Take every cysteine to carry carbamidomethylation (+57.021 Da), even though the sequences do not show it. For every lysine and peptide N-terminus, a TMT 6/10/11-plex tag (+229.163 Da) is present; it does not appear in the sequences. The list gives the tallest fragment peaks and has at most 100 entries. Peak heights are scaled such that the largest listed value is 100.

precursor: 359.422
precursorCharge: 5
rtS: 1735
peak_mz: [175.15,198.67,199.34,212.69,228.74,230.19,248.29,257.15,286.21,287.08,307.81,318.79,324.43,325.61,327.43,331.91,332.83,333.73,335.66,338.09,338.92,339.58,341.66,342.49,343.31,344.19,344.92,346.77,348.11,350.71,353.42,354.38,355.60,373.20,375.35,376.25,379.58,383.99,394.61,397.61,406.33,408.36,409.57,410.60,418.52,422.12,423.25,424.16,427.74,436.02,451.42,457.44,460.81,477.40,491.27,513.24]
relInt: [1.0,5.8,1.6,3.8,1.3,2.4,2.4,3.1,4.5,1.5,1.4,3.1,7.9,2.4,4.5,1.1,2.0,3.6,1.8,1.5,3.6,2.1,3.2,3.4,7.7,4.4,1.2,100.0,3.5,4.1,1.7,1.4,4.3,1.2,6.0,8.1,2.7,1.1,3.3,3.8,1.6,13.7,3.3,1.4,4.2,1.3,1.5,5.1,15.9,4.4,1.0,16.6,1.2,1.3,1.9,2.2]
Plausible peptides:
  GHM[Oxidation]VGKPVHK (95%)
Modifications: oxidation on M3 | Bond coverage: 4 of 9 | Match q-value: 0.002 | Species: Mus musculus | Measured neutral mass: 1792.074 Da
Peak labels:
m/z 376.25: y1
m/z 408.36: y7+++
m/z 424.16: b2
m/z 427.74: b8+++
m/z 457.44: y8+++
m/z 513.24: y2

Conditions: The material is from Mus musculus. Digest: trypsin. Fragmented using CID. Fragment tolerance: 0.5 m/z.